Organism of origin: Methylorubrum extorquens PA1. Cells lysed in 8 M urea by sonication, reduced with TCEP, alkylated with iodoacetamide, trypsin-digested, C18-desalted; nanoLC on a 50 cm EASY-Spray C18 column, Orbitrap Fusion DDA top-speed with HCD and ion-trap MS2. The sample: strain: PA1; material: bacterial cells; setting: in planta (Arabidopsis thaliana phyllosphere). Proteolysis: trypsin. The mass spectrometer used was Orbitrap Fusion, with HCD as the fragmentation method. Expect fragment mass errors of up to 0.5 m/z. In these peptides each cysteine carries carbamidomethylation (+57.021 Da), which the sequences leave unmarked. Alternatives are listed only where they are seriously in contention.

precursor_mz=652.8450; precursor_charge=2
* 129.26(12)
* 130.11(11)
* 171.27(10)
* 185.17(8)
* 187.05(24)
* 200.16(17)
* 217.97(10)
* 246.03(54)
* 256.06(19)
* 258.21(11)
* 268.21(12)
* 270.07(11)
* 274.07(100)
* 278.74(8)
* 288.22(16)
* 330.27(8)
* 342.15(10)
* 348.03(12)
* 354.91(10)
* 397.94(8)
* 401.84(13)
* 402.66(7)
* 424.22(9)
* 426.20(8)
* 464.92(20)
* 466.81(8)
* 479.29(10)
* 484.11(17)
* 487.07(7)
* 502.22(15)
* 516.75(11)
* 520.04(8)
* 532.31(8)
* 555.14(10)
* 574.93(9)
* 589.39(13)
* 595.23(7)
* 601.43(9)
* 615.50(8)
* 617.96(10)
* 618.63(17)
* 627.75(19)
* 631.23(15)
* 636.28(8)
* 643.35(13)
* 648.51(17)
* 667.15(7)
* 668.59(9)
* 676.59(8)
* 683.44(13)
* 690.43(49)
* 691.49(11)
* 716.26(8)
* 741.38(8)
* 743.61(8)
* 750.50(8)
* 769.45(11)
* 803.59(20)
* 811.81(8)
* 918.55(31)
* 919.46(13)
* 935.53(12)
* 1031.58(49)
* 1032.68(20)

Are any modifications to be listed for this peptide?
The answer is no.

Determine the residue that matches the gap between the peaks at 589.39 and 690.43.
For a gap of 101.04, the match is threonine (T), with residue mass 101.05.

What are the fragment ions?
a2 = 246.03; b2-H2O = 256.06; b2 = 274.07; y2 = 288.22; b4 = 502.22; y5 = 589.39; b5 = 615.50; y6 = 690.43; y6+i = 691.49; b6 = 716.26; y7 = 803.59; y8 = 918.55; y8+i = 919.46; y9 = 1031.58; y9+i = 1032.68

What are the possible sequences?
#1 SWLDLTTAEIR - 0.99

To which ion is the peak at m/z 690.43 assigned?
The peak at m/z 690.43 is the ion y6, which here means the last 6 residues (TTAEIR), charge 1+.